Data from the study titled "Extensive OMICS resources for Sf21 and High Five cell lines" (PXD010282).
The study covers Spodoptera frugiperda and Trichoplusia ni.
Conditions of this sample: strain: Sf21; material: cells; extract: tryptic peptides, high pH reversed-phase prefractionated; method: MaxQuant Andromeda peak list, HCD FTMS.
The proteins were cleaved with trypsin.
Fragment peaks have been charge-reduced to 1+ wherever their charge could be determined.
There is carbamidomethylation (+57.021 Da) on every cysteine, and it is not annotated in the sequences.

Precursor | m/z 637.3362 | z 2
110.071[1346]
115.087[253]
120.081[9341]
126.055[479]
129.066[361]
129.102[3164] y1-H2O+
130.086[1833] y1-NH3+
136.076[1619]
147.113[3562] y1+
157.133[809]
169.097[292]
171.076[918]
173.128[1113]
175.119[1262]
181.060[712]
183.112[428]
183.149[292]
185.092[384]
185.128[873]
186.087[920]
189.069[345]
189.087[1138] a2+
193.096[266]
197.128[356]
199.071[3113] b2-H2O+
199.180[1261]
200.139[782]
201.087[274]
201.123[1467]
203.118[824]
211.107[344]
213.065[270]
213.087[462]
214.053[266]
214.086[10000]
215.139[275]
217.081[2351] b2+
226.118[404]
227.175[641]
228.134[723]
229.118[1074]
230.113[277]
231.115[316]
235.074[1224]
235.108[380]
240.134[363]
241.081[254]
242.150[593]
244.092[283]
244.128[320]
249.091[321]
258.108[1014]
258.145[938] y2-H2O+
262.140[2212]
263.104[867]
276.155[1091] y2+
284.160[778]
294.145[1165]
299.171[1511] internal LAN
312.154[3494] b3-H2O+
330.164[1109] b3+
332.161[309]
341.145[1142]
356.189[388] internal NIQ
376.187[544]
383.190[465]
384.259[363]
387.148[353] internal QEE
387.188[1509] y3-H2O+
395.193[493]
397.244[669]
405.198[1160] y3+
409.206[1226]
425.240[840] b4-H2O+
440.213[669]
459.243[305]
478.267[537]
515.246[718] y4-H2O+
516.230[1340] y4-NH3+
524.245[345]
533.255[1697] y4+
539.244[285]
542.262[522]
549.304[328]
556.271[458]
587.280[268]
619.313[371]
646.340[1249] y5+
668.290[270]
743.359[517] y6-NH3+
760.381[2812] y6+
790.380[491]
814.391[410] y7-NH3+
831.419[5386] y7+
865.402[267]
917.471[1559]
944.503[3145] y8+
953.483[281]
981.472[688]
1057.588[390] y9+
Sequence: ESILANIQEEK (0.99)
Modifications: none
Chemical formula: C54H92N14O21
Calculated mass: 1272.6561 Da
Precursor error: +1.3 ppm
Backbone bonds with an ion: 9 of 10
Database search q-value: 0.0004
Residues the ladder does not order: E1-S2